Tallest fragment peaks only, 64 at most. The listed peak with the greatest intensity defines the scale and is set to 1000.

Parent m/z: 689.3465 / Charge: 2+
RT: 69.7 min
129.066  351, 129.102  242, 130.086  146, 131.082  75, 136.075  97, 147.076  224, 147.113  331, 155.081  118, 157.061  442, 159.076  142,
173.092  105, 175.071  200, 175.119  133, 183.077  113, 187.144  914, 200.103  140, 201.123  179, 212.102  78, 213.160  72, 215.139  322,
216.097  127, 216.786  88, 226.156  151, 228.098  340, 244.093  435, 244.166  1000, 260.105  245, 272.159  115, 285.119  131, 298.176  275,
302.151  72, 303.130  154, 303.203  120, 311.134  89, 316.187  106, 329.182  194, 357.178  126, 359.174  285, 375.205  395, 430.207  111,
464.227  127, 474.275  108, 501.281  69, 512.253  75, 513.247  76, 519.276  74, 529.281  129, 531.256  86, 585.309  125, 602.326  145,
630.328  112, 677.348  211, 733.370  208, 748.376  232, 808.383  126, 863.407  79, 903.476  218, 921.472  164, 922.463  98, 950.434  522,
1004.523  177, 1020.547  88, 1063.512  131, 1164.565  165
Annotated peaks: 129.10 is y1-18 | 130.09 is y1-17 | 147.08 is a2 | 147.11 is y1 | 157.06 is b2-18 | 175.07 is b2 | 200.10 is internal AGA | 216.10 is internal SAG | 226.16 is y2-18 | 228.10 is b3-18 | 244.17 is y2 | 272.16 is internal TGL | 285.12 is b4-18 | 302.15 is internal GLM | 303.13 is b4 | 359.17 is internal MQV | 375.21 is y3 | 474.28 is y4 | 529.28 is y10-18(2+) | 585.31 is y5-17 | 602.33 is y5 | 733.37 is y6 | 903.48 is y8 | 1004.52 is y9
Ranked matches:
1. SSAGATGLMQVMPK	firm, 99%
Precursor mass error: -0.6 ppm
Cleavages seen: 10 of 13
Protein match: peptidoglycan lytic exotransglycosylase (slt, B4EY49)
Protein's organism: Proteus mirabilis
Likely also present: GADIVLMGTSEGVK, 2+, precursor 688.86. Ions: 129.07 is b2 | 244.09 is b3 | 303.20 is y3 | 357.18 is b4 | 519.28 is y5 | 677.35 is y7 | 808.38 is y8 | 921.47 is y9

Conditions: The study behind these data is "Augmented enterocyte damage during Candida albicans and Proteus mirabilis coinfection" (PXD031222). Species in the dataset: Candida albicans and Proteus mirabilis HI4320. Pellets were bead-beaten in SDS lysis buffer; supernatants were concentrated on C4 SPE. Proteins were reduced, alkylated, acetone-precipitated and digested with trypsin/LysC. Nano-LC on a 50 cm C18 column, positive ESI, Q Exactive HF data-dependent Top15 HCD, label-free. Experimental condition: strain: HI4320; medium: KBM cell culture medium; treatment: none (unconditioned medium); time: 5 h. Proteins were digested with trypsin. Measured on Q Exactive HF.